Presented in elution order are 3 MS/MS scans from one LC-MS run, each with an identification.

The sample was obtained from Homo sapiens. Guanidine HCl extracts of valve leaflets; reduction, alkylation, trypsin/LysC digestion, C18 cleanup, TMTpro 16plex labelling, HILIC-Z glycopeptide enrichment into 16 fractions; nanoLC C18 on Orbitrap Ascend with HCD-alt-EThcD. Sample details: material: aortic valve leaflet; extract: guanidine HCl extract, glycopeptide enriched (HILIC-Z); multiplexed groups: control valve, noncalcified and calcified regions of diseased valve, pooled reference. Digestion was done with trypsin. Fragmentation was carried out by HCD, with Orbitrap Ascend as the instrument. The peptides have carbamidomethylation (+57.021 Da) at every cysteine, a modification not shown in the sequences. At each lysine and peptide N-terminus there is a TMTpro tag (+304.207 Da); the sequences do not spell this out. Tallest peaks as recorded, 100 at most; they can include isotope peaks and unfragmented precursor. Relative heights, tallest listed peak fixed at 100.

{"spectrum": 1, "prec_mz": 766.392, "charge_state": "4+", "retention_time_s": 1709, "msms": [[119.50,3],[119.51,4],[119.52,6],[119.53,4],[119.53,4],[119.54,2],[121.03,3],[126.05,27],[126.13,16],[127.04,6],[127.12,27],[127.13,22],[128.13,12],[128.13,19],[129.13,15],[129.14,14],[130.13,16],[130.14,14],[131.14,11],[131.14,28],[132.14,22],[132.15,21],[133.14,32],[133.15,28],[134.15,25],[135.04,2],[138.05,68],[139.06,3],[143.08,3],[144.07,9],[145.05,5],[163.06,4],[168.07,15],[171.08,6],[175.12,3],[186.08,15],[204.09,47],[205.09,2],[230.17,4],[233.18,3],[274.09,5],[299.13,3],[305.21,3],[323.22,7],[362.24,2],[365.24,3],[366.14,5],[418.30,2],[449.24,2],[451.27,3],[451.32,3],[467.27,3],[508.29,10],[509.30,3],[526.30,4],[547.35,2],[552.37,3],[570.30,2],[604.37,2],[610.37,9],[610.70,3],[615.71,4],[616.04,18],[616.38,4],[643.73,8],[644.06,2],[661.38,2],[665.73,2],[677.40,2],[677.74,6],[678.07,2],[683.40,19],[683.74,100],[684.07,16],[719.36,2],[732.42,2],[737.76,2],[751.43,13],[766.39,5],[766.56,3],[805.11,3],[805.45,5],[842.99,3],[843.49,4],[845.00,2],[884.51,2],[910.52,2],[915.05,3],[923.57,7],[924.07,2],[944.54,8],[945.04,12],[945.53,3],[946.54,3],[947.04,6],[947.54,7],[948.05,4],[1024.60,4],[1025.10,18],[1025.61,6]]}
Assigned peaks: 126.13 reporter ion | 127.12 reporter ion | 127.13 reporter ion | 128.13 reporter ion | 128.13 reporter ion | 129.13 reporter ion | 129.14 reporter ion | 130.13 reporter ion | 130.14 reporter ion | 131.14 reporter ion | 131.14 reporter ion | 132.14 reporter ion | 132.15 reporter ion | 133.14 reporter ion | 133.15 reporter ion | 134.15 reporter ion | 138.05 HexNAc fragment | 139.06 HexNAc fragment isotope | 144.07 HexNAc fragment | 168.07 HexNAc-2H2O | 186.08 HexNAc-H2O | 204.09 HexNAc | 205.09 HexNAc isotope | 305.21 tag ion | 366.14 HexHexNAc | 451.32 y1 | 547.35 b4++ | 552.37 y2 | 604.37 b5++ | 616.04 Y0+++ | 616.38 Y0+++ isotope | 661.38 b3 | 683.74 Y1+++ | 684.07 Y1+++ isotope | 751.43 Y2+++ | 766.39 parent++++ | 805.45 Y3+++ | 923.57 Y0++ | 924.07 Y0++ isotope | 1025.10 Y1++ | 1025.61 Y1++ isotope
Best candidate: NLEKNSTK plus an N-glycan near 1216 Da; its composition is open - fairly confident

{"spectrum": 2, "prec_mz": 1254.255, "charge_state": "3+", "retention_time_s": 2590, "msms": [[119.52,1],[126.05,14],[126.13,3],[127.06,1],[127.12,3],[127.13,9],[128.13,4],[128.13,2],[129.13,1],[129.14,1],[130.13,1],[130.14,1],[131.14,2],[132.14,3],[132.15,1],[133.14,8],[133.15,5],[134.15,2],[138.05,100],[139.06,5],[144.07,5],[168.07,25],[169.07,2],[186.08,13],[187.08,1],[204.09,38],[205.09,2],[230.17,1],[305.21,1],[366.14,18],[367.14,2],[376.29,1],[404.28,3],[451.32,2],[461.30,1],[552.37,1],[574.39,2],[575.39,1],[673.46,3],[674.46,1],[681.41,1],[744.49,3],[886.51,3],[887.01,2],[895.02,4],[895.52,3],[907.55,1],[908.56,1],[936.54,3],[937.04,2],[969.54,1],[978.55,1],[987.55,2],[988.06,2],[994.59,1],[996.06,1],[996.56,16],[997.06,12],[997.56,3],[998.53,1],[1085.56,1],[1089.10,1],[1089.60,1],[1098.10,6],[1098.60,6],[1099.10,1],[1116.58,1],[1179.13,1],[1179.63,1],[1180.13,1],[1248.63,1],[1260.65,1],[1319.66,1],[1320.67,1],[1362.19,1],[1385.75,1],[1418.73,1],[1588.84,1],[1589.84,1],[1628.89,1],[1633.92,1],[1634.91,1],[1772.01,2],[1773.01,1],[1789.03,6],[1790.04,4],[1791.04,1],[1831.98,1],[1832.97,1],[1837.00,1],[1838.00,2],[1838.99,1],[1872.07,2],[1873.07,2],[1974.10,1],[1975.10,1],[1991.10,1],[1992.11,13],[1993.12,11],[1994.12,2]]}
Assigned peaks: 126.13 reporter ion | 127.12 reporter ion | 127.13 reporter ion | 128.13 reporter ion | 128.13 reporter ion | 129.13 reporter ion | 129.14 reporter ion | 130.13 reporter ion | 130.14 reporter ion | 131.14 reporter ion | 132.14 reporter ion | 132.15 reporter ion | 133.14 reporter ion | 133.15 reporter ion | 134.15 reporter ion | 138.05 HexNAc fragment | 139.06 HexNAc fragment isotope | 144.07 HexNAc fragment | 168.07 HexNAc-2H2O | 169.07 HexNAc-2H2O isotope | 186.08 HexNAc-H2O | 187.08 HexNAc-H2O isotope | 204.09 HexNAc | 205.09 HexNAc isotope | 305.21 tag ion | 366.14 HexHexNAc | 367.14 HexHexNAc isotope | 404.28 b1 | 451.32 y1 | 461.30 b2 | 552.37 y2 | 574.39 b3 | 575.39 b3 isotope | 673.46 b4 | 674.46 b4 isotope | 744.49 b5 | 895.02 Y0++ | 895.52 Y0++ isotope | 907.55 b6 | 908.56 b6 isotope | 996.56 Y1++ | 997.06 Y1++ isotope | 997.56 Y1++ 2nd isotope | 1098.10 Y2++ | 1098.60 Y2++ isotope | 1099.10 Y2++ 2nd isotope | 1179.13 Y3++ | 1179.63 Y3++ isotope | 1180.13 Y3++ 2nd isotope | 1789.03 Y0 | 1790.04 Y0 isotope | 1791.04 Y0 2nd isotope | 1992.11 Y1 | 1993.12 Y1 isotope | 1994.12 Y1 2nd isotope
Best candidate: VGLVAYSNETK, glycosylated (about 1972 Da of glycan, composition uncertain) - fairly confident

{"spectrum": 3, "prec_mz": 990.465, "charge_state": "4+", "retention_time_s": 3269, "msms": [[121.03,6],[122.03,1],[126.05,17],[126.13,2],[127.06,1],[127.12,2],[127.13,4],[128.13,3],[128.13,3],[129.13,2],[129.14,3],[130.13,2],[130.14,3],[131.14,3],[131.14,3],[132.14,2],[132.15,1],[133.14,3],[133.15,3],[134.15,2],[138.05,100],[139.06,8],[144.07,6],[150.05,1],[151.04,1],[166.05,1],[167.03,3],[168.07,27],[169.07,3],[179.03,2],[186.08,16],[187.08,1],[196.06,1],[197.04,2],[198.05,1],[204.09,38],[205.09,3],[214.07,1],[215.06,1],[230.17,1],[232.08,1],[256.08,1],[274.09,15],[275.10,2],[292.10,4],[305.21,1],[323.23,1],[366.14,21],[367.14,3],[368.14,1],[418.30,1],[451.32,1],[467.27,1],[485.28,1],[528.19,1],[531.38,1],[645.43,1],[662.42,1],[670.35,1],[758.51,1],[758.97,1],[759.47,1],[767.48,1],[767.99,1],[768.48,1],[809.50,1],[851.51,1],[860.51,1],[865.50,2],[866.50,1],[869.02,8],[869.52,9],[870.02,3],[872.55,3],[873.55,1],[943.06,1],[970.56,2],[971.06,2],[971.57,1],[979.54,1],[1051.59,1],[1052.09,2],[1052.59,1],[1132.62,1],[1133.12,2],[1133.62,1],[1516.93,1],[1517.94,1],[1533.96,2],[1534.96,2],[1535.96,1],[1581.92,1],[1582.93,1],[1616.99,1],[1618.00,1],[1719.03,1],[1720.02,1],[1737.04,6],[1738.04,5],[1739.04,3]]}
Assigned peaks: 126.13 reporter ion | 127.12 reporter ion | 127.13 reporter ion | 128.13 reporter ion | 128.13 reporter ion | 129.13 reporter ion | 129.14 reporter ion | 130.13 reporter ion | 130.14 reporter ion | 131.14 reporter ion | 131.14 reporter ion | 132.14 reporter ion | 132.15 reporter ion | 133.14 reporter ion | 133.15 reporter ion | 134.15 reporter ion | 138.05 HexNAc fragment | 139.06 HexNAc fragment isotope | 144.07 HexNAc fragment | 168.07 HexNAc-2H2O | 169.07 HexNAc-2H2O isotope | 186.08 HexNAc-H2O | 187.08 HexNAc-H2O isotope | 204.09 HexNAc | 205.09 HexNAc isotope | 274.09 NeuAc-H2O | 275.10 NeuAc-H2O isotope | 292.10 NeuAc | 305.21 tag ion | 366.14 HexHexNAc | 367.14 HexHexNAc isotope | 368.14 HexHexNAc 2nd isotope | 418.30 b1 | 451.32 y1 | 758.51 b4 | 767.48 Y0++ | 767.99 Y0++ isotope | 768.48 Y0++ 2nd isotope | 869.02 Y1++ | 869.52 Y1++ isotope | 870.02 Y1++ 2nd isotope | 872.55 b5 | 873.55 b5 isotope | 970.56 Y2++ | 971.06 Y2++ isotope | 971.57 Y2++ 2nd isotope | 1051.59 Y3++ | 1052.09 Y3++ isotope | 1052.59 Y3++ 2nd isotope | 1533.96 Y0 | 1534.96 Y0 isotope | 1535.96 Y0 2nd isotope | 1737.04 Y1 | 1738.04 Y1 isotope | 1739.04 Y1 2nd isotope
Best candidate: LLNINPNK plus an N-glycan near 2425 Da; its composition is open - fairly confident